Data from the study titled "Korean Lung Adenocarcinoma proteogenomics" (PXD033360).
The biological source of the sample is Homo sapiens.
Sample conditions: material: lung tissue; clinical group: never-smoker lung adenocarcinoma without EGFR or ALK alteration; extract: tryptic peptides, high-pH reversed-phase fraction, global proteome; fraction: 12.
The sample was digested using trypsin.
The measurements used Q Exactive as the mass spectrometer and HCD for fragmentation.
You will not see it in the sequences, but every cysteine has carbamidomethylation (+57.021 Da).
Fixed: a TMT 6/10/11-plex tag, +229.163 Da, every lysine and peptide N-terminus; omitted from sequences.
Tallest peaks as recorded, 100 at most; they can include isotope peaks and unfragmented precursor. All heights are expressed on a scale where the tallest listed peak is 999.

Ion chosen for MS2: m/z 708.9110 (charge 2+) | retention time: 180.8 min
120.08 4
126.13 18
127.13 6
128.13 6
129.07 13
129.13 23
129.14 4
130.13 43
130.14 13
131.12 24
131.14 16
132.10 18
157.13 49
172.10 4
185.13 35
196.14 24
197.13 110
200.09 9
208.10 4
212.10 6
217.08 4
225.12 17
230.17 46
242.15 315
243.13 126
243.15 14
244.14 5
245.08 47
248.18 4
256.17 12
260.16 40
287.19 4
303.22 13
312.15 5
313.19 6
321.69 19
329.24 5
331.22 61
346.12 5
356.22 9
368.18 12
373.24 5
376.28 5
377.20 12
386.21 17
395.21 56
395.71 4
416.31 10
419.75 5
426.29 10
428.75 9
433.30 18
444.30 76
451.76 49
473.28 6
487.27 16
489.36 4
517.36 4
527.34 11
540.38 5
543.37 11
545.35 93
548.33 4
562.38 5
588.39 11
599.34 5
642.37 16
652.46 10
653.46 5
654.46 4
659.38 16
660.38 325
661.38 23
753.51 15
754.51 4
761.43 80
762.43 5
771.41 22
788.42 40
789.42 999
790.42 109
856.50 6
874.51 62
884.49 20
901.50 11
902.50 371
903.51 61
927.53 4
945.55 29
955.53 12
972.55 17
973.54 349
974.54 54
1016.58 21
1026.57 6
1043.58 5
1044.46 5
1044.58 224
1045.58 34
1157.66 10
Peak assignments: 126.13 = tag reporter; 127.13 = tag reporter; 128.13 = tag reporter; 129.13 = tag reporter; 129.14 = tag reporter; 130.13 = tag reporter; 130.14 = tag reporter; 131.14 = tag reporter; 132.10 = y1; 157.13 = internal LA-CO; 185.13 = internal LA; 217.08 = internal TD; 230.17 = whole tag; 242.15 = y2-H2O; 243.13 = y2-NH3; 243.15 = y2-H2O M+1; 244.14 = y2-NH3 M+1; 245.08 = internal DE; 256.17 = internal LAA; 260.16 = y2; 303.22 = a1; 313.19 = internal ALQ; 331.22 = b1; 346.12 = internal TDE; 356.22 = y3-NH3; 373.24 = y3; 416.31 = a2; 426.29 = b2-H2O; 444.30 = b2; 517.36 = a3; 527.34 = b3-H2O; 545.35 = b3; 642.37 = b4-H2O; 660.38 = b4; 661.38 = b4 M+1; 761.43 = a5; 762.43 = a5 M+1; 771.41 = b5-H2O; 789.42 = b5; 790.42 = b5 M+1; 874.51 = a6; 884.49 = b6-H2O; 902.50 = b6; 903.51 = b6 M+1; 945.55 = a7; 955.53 = b7-H2O; 973.54 = b7; 974.54 = b7 M+1; 1016.58 = a8; 1026.57 = b8-H2O; 1044.58 = b8; 1045.58 = b8 M+1; 1157.66 = b9
Best candidate: TLTDELAALQI, probability 0.99
Elemental formula: C60[13C]4H110N13[15N]O21; Calculated mass: 1415.8075 Da; Precursor mass error: -0.0 ppm; Share of listed intensity explained: 86%; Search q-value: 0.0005; Source protein: Estradiol 17-beta-dehydrogenase 11 (HSD17B11, Q8NBQ5); Protein positions: 198-208; Precursor neutral mass: 1415.807 Da; Residues whose order the peaks leave open: none